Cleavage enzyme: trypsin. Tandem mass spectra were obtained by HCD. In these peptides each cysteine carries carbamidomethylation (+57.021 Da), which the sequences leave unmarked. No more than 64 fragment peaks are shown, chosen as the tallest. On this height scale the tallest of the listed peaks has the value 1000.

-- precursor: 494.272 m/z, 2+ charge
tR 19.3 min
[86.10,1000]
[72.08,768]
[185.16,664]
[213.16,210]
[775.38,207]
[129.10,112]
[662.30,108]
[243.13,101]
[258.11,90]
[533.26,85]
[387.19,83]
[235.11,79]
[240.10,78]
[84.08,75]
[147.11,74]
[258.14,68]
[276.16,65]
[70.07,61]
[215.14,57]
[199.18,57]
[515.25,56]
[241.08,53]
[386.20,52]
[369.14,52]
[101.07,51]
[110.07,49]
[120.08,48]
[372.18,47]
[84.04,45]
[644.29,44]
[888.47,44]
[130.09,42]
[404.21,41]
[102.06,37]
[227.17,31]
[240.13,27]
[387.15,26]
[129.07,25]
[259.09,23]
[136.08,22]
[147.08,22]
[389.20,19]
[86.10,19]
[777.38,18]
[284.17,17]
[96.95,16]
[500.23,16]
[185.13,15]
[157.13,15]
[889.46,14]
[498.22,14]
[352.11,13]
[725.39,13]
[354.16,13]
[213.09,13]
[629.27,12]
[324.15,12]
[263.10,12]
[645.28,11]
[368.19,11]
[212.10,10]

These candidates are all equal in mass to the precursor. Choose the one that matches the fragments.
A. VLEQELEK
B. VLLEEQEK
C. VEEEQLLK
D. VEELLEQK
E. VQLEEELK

B, i.e. VLLEEQEK.

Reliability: 0.99
Interpreted peaks: 147.11 (y1), 276.16 (y2), 404.21 (y3), 533.26 (y4), 662.30 (y5), 775.38 (y6), 888.47 (y7), 213.16 (b2), 129.10 (y1-18), 130.09 (y1-17), 258.14 (y2-18), 386.20 (y3-18), 387.19 (y3-17), 515.25 (y4-18), 644.29 (y5-18), 645.28 (y5-17), 185.16 (a2), 199.18 (int(LL-28)), 215.14 (int(LE-28)), 227.17 (int(LL)), 240.10 (int(EQ-18)), 241.08 (int(EE-18)), 243.13 (int(LE)), 258.11 (int(EQ)), 259.09 (int(EE)), 354.16 (int(LEE-18)), 372.18 (int(LEE)), 500.23 (int(LEEQ)), 72.08 (imm. V), 84.04 (imm. E-18), 84.08 (imm. K-17), 86.10 (imm. L/I), 101.07 (imm. Q), 102.06 (imm. E)